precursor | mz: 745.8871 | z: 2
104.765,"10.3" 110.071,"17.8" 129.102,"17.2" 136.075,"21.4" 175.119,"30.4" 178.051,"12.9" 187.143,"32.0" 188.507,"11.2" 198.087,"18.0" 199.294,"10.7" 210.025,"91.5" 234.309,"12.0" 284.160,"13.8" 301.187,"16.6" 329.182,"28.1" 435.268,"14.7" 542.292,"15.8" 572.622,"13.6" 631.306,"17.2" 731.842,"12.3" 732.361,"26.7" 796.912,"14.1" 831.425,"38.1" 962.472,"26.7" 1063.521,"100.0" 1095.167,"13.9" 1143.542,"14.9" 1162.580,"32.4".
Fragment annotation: y1 (175.119) | b3-H2O (198.087) | a4 (301.187) | b4 (329.182) | y6 (631.306) | y7 (732.361) | y8 (831.425) | y9 (962.472) | y10 (1063.521) | y11 (1162.580)
Suggested sequence: GSALVTMVTAEGAQR, 99%
Modifications: none | Calculated mass: 1489.7559 Da | Precursor error: +2.5 ppm | Explained intensity: 49% | Bonds covered: 7 of 14 | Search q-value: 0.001 | Measured neutral mass: 1489.760 Da | Order not fixed by the main ion series: G1-L4, A10-Q14

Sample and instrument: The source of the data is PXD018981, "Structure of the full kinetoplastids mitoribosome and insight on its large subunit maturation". Species listed for the study: Leishmania tarentolae and Trypanosoma cruzi cruzi. Enzyme: trypsin. Run on Q Exactive.